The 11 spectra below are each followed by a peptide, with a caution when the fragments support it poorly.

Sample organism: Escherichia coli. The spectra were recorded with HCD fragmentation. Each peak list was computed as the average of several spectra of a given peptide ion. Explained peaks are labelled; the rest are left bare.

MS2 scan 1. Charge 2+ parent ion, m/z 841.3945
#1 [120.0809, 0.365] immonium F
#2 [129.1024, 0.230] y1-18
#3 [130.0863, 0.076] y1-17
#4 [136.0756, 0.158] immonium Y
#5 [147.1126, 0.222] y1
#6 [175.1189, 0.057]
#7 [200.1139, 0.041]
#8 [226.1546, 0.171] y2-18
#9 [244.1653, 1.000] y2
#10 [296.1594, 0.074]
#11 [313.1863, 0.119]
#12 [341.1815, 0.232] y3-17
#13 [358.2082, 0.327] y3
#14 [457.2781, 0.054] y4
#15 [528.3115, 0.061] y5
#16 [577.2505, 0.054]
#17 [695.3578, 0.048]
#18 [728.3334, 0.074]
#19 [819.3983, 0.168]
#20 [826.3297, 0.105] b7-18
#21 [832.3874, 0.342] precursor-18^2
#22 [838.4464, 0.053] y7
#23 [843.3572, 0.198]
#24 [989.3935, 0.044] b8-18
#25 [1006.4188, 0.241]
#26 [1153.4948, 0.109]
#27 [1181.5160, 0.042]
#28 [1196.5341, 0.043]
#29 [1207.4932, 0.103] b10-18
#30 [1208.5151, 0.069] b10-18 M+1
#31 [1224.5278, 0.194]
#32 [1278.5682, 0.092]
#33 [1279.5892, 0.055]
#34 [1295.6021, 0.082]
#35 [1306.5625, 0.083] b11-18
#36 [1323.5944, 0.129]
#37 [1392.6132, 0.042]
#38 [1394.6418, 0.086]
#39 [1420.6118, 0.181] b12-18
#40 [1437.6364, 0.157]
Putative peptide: RLENGD(co2)DYFAVNPK - probable, 90%
Monoisotopic mass: 1680.7744 Da | From protein: Glutathione S-transferase GstA (gstA, P0A9D2) | Position in protein: 36-49 | Taxon: Escherichia coli

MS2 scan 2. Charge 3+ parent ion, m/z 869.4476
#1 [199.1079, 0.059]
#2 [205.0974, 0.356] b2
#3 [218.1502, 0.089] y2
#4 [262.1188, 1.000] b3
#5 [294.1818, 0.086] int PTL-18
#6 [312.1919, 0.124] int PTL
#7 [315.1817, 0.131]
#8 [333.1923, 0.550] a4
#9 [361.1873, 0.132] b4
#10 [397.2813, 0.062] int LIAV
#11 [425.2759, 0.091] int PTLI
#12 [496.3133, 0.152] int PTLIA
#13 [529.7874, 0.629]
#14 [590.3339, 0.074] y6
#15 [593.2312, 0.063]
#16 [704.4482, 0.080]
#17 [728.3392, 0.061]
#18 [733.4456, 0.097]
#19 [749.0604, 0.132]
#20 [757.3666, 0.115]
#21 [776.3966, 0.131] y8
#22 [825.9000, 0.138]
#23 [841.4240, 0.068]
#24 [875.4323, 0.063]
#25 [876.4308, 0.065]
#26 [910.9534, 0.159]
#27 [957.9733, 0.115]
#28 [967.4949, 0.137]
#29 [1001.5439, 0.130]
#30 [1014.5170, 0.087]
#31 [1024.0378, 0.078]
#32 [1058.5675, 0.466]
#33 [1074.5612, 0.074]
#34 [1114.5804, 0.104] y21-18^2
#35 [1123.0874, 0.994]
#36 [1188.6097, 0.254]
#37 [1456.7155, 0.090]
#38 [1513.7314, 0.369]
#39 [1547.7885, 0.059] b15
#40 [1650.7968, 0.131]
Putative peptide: GFGVPTLIAVHPENDPK(cm)GEGMAIAK - probable, 90%
Monoisotopic mass: 2605.3210 Da | From protein: Ketol-acid reductoisomerase (NADP(+)) (ilvC, P05793) | Position in protein: 168-192 | Taxon: Escherichia coli

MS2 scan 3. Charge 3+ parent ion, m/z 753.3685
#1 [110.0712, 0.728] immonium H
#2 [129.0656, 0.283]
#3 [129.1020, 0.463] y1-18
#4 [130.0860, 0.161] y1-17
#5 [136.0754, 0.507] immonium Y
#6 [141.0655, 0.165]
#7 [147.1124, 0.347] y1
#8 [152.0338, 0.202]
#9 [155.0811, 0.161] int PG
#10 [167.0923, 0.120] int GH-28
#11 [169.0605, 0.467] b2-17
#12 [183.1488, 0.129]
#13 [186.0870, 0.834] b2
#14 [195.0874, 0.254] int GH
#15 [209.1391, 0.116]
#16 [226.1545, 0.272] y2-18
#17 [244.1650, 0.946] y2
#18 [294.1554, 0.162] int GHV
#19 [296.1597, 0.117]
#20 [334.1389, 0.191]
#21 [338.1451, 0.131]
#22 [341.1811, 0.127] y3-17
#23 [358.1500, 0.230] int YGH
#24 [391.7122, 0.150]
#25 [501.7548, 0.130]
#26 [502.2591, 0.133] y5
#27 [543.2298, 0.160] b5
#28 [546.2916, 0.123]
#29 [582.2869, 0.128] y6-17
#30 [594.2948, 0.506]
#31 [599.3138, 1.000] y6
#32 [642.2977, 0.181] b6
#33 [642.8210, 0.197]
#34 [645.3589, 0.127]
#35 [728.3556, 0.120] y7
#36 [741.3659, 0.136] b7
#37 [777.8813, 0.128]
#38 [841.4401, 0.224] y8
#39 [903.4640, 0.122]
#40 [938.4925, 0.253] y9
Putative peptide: GQYGHVVIDM(cam)YPLEPGSNPK - probable, 95%; or GQYGHVVID(cam)MYPLEPGSNPK - outside chance, 5%
Monoisotopic mass: 2257.0838 Da | From protein: Elongation factor G (fusA, P0A6M8) | Position in protein: 513-532 | Taxon: Escherichia coli

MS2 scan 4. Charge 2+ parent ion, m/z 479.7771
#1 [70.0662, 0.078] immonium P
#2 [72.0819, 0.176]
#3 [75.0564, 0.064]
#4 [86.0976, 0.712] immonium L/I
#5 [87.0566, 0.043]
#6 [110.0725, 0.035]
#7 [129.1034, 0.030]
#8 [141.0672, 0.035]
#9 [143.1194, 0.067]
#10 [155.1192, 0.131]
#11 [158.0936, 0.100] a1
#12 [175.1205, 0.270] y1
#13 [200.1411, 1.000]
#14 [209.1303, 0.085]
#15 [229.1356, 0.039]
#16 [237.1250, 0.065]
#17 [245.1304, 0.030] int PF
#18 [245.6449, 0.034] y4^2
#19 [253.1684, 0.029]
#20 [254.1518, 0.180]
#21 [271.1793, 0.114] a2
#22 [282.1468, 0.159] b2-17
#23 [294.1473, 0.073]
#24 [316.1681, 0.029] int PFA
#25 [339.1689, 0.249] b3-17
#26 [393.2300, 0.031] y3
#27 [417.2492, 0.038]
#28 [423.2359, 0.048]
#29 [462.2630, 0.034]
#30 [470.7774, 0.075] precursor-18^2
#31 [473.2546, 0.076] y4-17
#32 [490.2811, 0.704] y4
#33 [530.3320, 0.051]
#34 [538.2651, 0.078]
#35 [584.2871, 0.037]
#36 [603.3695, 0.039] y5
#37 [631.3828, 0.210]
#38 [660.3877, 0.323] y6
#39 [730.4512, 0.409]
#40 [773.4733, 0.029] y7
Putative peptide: (cam)-QLGIPFAR - secure, 99%
Monoisotopic mass: 957.5396 Da | From protein: Phosphoglucosamine mutase (glmM, P31120) | Position in protein: 296-303 | Taxon: Escherichia coli

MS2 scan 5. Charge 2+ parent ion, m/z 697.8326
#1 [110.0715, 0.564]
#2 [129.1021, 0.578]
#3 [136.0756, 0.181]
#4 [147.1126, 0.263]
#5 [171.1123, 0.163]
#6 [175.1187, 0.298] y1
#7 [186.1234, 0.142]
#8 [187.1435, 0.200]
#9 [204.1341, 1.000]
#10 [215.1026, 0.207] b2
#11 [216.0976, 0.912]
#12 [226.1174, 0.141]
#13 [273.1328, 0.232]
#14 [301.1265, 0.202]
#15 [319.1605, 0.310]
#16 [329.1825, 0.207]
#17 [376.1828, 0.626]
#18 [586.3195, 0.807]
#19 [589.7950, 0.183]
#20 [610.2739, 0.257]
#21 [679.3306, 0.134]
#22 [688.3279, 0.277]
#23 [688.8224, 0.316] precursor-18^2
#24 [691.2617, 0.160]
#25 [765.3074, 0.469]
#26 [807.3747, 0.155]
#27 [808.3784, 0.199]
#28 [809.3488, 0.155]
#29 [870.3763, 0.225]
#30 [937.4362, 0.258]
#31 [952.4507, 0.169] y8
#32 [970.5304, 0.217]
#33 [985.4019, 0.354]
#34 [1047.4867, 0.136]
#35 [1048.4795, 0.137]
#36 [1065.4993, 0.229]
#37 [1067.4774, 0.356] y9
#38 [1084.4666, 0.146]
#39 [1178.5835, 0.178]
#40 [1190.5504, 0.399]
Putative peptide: AT(ac)IDSMNKDTTR - probable, 90%
Monoisotopic mass: 1393.6507 Da | From protein: Uncharacterized protein YcgB (ycgB, P29013) | Position in protein: 2-13 | Taxon: Escherichia coli

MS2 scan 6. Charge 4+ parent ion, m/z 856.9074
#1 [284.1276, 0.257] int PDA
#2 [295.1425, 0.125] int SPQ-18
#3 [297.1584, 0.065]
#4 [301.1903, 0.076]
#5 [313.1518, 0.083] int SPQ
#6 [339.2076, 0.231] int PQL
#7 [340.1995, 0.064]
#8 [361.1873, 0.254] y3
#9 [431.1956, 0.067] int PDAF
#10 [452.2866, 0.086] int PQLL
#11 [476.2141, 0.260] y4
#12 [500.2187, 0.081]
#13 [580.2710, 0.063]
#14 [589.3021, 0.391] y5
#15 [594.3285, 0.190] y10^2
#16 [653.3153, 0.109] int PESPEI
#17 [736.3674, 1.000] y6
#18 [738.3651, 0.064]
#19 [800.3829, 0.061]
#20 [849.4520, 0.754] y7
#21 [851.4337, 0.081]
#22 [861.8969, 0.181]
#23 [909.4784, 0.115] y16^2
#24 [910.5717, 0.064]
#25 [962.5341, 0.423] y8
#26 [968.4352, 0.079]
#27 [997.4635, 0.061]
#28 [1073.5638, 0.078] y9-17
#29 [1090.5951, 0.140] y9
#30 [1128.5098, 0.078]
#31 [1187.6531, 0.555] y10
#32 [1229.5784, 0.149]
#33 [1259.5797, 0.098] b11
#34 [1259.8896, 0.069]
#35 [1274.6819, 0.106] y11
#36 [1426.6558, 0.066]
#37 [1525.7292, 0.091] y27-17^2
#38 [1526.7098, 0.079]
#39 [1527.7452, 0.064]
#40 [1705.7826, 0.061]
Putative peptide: MPESPEIFEQAM(ox)SNLPDAFSPQLLFLDADR - favoured, 65%; or M(ox)PESPEIFEQAMSNLPDAFSPQLLFLDADR - outside chance, 20%
From protein: RNase adapter protein RapZ (rapZ, P0A894) | Position in protein: 60-89 | Taxon: Escherichia coli

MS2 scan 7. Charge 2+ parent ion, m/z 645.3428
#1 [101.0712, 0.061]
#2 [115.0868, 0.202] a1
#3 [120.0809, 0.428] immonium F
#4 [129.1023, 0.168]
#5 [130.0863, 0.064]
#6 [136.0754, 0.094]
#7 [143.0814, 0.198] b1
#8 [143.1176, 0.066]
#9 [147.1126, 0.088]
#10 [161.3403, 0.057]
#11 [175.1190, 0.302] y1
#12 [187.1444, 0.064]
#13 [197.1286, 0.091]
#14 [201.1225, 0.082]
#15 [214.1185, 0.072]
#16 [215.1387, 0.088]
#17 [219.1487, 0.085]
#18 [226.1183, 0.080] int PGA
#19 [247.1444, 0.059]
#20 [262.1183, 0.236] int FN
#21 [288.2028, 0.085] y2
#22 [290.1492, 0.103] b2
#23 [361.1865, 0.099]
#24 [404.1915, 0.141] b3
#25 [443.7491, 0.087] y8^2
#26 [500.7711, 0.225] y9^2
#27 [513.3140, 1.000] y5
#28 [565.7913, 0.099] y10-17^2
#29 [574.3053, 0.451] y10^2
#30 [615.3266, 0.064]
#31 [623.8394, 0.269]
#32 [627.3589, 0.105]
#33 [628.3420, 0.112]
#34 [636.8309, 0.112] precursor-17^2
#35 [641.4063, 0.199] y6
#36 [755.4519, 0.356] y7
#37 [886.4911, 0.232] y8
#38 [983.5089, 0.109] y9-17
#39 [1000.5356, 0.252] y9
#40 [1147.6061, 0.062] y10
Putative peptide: (carb)-VFNMNKPGALR - secure, 99%
Monoisotopic mass: 1288.6710 Da | From protein: Uridylate kinase (pyrH, P0A7E9) | Position in protein: 217-227 | Taxon: Escherichia coli

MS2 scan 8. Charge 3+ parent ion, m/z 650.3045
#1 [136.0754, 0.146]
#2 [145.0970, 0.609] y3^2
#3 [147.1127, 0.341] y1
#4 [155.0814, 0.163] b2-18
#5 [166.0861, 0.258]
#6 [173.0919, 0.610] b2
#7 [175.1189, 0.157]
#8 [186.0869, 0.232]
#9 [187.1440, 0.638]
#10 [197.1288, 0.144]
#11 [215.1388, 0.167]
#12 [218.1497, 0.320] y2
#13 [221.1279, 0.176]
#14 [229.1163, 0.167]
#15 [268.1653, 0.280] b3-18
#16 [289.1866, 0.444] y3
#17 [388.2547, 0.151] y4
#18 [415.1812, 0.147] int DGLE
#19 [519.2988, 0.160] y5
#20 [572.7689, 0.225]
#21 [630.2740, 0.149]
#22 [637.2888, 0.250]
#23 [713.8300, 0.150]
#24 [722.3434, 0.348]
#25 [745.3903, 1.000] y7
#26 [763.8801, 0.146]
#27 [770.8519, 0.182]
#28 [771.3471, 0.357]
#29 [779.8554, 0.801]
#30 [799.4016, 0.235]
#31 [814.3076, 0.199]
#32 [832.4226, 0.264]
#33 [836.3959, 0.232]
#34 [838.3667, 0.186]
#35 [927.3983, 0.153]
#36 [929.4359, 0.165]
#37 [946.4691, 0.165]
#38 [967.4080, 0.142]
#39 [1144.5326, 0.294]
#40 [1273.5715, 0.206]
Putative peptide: ATIDGLENM(ox)NS(ac)PEMVAAK - probable, 90%
Monoisotopic mass: 1947.8918 Da | From protein: Small ribosomal subunit protein uS5 (rpsE, P0A7W1) | Position in protein: 139-156 | Taxon: Escherichia coli

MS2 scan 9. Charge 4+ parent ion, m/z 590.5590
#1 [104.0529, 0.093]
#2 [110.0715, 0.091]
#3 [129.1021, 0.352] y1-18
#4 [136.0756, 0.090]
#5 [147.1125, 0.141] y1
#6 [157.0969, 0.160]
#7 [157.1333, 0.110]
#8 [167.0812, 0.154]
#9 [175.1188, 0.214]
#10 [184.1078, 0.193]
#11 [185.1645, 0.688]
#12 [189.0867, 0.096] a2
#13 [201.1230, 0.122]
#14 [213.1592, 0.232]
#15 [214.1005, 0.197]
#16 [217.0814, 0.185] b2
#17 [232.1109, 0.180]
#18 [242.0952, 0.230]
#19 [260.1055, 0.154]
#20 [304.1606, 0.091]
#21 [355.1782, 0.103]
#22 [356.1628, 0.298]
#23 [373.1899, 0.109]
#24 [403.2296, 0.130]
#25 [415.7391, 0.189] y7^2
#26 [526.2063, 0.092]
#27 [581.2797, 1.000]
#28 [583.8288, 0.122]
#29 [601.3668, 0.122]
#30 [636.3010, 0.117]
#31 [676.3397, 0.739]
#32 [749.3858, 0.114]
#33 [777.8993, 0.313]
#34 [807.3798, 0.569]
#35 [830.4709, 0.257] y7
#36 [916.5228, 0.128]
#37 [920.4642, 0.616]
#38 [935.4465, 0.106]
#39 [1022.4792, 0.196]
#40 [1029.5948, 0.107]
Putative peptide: TDLALDEWNKEITPSTELRK - uncertain, 60%

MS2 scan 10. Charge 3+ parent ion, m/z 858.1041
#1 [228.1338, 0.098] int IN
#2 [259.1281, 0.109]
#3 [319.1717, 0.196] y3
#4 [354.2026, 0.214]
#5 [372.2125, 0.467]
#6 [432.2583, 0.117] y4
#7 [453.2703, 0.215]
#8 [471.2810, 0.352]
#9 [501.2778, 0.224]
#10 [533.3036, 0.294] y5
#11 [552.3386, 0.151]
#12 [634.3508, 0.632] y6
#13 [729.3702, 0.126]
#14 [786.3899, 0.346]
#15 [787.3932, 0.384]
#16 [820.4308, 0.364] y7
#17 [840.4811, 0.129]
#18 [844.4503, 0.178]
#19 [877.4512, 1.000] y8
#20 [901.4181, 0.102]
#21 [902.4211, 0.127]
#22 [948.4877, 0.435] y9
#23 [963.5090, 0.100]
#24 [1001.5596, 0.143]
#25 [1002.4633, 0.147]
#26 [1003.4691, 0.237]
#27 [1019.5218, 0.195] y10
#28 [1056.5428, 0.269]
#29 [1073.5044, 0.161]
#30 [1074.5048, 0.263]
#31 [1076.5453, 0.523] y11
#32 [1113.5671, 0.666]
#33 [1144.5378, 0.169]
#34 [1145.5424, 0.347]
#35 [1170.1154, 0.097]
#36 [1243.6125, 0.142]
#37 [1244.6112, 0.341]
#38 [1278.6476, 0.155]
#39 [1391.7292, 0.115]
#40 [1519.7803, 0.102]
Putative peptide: GAINWDLM(cam)PQISIGAAGWTTLGSR - favoured, 70%; or (cam)-GAINWDLMPQISIGAAGWTTLGSR - outside chance, 15%; or GAINWD(cam)LMPQISIGAAGWTTLGSR - outside chance, 5%
From protein: Protease 7 (ompT, P09169) | Position in protein: 74-97 | Taxon: Escherichia coli

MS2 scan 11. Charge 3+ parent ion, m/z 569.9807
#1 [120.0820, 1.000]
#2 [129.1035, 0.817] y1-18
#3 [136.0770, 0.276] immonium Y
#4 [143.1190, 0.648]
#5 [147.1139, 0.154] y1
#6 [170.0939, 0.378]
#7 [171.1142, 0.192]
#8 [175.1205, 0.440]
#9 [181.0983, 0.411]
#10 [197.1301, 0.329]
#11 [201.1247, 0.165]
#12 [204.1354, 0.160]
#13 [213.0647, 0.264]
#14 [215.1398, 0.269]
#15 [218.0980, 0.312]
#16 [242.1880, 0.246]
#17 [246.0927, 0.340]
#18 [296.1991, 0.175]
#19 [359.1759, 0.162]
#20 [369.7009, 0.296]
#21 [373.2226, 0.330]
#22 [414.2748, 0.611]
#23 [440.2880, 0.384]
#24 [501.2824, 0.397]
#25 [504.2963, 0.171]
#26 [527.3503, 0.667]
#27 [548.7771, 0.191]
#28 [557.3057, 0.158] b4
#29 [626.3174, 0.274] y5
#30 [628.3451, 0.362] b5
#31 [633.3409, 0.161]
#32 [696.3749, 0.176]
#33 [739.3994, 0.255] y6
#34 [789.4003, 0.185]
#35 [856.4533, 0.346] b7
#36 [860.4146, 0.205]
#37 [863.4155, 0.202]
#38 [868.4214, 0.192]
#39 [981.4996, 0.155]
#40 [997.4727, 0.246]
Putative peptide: KVS(gg)QALDILTYTNK - probable, 90%
Monoisotopic mass: 1706.9203 Da | From protein: Large ribosomal subunit protein uL22 (rplV, P61175) | Position in protein: 28-41 | Taxon: Escherichia coli